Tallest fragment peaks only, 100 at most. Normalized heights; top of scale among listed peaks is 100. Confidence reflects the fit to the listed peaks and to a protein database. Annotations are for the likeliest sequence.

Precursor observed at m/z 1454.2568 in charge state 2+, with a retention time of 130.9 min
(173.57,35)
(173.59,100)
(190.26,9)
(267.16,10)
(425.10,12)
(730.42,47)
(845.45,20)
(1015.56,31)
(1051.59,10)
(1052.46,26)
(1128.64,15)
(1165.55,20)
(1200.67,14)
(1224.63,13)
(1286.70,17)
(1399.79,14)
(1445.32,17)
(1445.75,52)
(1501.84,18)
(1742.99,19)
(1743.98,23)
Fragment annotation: y7+ (730.42) | y8+ +D (845.45) | y10+ +AV (1015.56) | y11+ +L (1128.64) | y13+ +SA (1286.70) | y14+ +L (1399.79) | y17+ +LET (1742.99) | b9+ (1052.46) | b10+ +I (1165.55) | p-NH3++ (1445.75) | y17+ 13C (1743.98)
Shortlist:
1. ENISQDIDHILETLSALAVDLGGTNLR (prob. 90%)
Mass error: +0.2 ppm | Explained intensity: 55% | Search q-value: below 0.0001 | Protein: Bifunctional UDP-N-acetylglucosamine 2-epimerase/N-acetylmannosamine kinase (Gne, Q91WG8) | Location: 394-420 | Protein's organism: Mus musculus | Measured neutral mass: 2906.499 Da | Stretches of unproven order: E1-H9, L11-T13, S15-A16, A18-V19, L21-R27

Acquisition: Species of origin: Mus musculus. Lacrimal glands lysed in 8 M urea buffer, sonicated; 200 µg protein digested with trypsin/Lys-C on S-Trap; nanoLC (C18, 120 min gradient) on Orbitrap Fusion, DDA top-20 HCD, label-free quantitation. The sample: material: lacrimal gland; strain: NOR/LtJ (NOD-derived); health: Sjögren's disease model (dry eye); time: 38 weeks of age; extract: urea lysate, S-Trap tryptic digest. Digested with trypsin. Spectra were acquired by HCD fragmentation; the instrument was Orbitrap Fusion ETD.